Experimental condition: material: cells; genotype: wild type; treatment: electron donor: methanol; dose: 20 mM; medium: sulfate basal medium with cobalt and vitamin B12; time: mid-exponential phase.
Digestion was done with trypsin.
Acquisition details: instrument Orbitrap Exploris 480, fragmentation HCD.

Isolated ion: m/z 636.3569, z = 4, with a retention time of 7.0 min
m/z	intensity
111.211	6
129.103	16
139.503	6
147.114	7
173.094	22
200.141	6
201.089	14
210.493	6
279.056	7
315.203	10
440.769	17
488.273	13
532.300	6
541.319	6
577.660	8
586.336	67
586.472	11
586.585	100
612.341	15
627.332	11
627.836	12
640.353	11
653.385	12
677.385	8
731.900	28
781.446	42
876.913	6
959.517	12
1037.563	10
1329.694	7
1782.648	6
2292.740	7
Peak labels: 147.114 (y1 +K), 315.203 (y3 +PA), 612.341 (y6 +PAE), 1037.563 (y10), 731.900 (y14(2+)), 488.273 (y14(3+)), 959.517 (y18(2+)), 781.446 (y22(3+)), 586.336 (y22(4+)), 201.089 (b2 +AE), 129.103 (y1-18), 200.141 (y2-18), 532.300 (b10-17(2+)), 173.094 (a2), 586.585 (y22(4+) M+1)
Putative peptide: AEPAKKPETKPEAKPEAKPAEPAK
Posterior probability: 90%
PTMs: none
Theoretical neutral mass: 2541.3803 Da
Precursor error: +7.2 ppm
Explained intensity: 71%
Backbone bonds with an ion: 7 of 23
Source protein: Colicin V production protein (C3Y92_17620, A0A4P6HNX8)
Position in protein: 212-235
Precursor neutral mass: 2541.398 Da